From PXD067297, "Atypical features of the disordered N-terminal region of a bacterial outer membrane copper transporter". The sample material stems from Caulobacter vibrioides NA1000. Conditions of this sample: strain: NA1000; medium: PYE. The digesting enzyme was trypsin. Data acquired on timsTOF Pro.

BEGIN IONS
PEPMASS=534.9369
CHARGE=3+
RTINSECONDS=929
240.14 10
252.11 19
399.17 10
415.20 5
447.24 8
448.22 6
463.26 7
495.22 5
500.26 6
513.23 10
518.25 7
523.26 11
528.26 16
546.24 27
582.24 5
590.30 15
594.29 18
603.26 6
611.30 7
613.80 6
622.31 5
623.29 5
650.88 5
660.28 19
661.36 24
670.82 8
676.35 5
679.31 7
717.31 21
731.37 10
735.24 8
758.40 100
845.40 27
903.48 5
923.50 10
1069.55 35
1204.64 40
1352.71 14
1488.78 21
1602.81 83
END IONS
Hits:
  GGHFFGGGKPAGAESVK	confident
Modifications: none
Mass error: -3.8 ppm
Share of listed intensity explained: 54%
Cleavages seen: 11 of 16
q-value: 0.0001
Precursor neutral mass: 1601.789 Da
Order not fixed by the main ion series: G12-S15, V16-K17
Fragment annotation: y8 = 758.40, y13 = 1204.64, b9 = 845.40, b5 = 546.24, y7 = 661.36, b8 = 717.31, y15 = 1488.78, b7 = 660.28, b3 = 252.11, y6 = 590.30, b4 = 399.17, b15-NH3^2+ = 670.82, y10-H2O^2+ = 463.26, b15^2+ = 679.31, b6 = 603.26, y14^2+ = 676.35